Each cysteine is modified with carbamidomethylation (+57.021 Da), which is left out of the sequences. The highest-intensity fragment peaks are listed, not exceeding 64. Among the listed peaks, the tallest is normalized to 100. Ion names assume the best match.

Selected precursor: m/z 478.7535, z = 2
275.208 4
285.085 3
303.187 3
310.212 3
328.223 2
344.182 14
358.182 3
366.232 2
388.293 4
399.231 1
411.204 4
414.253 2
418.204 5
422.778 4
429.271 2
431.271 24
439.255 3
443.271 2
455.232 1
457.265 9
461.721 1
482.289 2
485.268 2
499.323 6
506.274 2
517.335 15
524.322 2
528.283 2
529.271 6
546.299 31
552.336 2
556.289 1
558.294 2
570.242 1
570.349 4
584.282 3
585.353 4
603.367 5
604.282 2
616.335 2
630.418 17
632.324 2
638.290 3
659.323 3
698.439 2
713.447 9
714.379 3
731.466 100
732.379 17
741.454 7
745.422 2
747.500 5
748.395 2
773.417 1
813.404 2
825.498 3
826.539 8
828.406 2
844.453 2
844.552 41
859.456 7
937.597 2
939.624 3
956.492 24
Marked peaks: 431.271 y4 | 546.299 y5 | 732.379 y6 | 411.204 b3 | 414.253 y4-NH3 | 528.283 y5-H2O | 529.271 y5-NH3 | 714.379 y6-H2O | 358.182 y6-NH3^2 | 956.492 precursor
Best hit: [Gln->pyro-Glu]-QLWDGARK
Est. probability: 90%
Chemical formula: C43H65N13O12 | Theoretical neutral mass: 955.4876 Da | Precursor error: +5.1 ppm | Share of listed intensity explained: 25% | Bonds covered: 3 of 7 | Protein: Neuroplastin (Nptn, P97300) | Protein's organism: Mus musculus | Order taken from the database: Q1-L2, G5-K8
Probable co-eluting peptide: ILTIEIKK (2+, m/z 479.32): 275.208 y2 | 328.223 b3 | 388.293 y3 | 517.335 y4 | 570.349 b5 | 630.418 y5 | 731.466 y6 | 844.552 y7

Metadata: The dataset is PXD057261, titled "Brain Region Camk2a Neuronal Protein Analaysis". The sample under study is from Mus musculus. Brain tissue sonicated in urea/SDS lysis buffer, lipid and nucleic acid removal, pre-clearing, enrichment of azide-labelled proteins on DBCO agarose beads, digestion, desalting; nanoElute C18 25 cm, 32 min gradient, timsTOF Pro DDA-PASEF. The sample: extract: BONCAT-labelled protein enrichment (DBCO beads). The peptides come from proteins digested with trypsin. Instrument for these spectra: timsTOF Pro.